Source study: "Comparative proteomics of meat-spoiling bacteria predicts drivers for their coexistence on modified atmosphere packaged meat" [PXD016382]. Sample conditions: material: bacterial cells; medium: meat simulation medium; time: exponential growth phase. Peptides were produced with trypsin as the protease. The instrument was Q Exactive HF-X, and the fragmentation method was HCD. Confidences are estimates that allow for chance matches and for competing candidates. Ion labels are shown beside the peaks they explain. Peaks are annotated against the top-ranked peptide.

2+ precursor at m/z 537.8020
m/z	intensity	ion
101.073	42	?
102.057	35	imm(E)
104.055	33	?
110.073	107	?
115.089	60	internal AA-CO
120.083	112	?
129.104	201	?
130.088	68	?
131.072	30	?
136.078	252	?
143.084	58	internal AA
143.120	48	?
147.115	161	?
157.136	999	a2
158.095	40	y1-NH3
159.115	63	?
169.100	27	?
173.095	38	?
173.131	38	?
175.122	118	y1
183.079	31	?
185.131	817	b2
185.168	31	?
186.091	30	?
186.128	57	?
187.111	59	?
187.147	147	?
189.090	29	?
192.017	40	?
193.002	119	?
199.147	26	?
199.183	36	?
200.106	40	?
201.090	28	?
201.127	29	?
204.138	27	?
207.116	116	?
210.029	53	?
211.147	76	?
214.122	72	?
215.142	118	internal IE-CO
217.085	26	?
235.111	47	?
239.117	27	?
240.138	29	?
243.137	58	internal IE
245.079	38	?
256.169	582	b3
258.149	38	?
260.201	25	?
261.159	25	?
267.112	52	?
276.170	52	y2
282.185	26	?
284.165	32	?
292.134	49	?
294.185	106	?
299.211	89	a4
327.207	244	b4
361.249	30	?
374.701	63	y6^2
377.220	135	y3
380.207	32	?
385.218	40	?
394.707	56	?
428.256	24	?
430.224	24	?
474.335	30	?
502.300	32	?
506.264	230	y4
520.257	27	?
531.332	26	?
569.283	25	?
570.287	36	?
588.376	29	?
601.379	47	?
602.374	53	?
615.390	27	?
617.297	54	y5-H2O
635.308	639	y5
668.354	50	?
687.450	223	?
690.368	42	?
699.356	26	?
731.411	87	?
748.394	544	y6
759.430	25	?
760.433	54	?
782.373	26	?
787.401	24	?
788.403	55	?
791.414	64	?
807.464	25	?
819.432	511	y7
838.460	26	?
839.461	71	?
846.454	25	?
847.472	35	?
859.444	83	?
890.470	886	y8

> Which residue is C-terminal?
The residue is arginine (R).

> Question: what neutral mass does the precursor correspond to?
A neutral mass of 1073.589 Da follows from (m/z − 1.00728) × 2.

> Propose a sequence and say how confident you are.
- ALAAIEETTR (prob. 99%)

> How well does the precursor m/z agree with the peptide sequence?
The error is +16.5 ppm, given a calculated m/z of 537.7931.

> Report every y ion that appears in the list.
y1, y2, y3, y4, y5, y6, y7 and y8.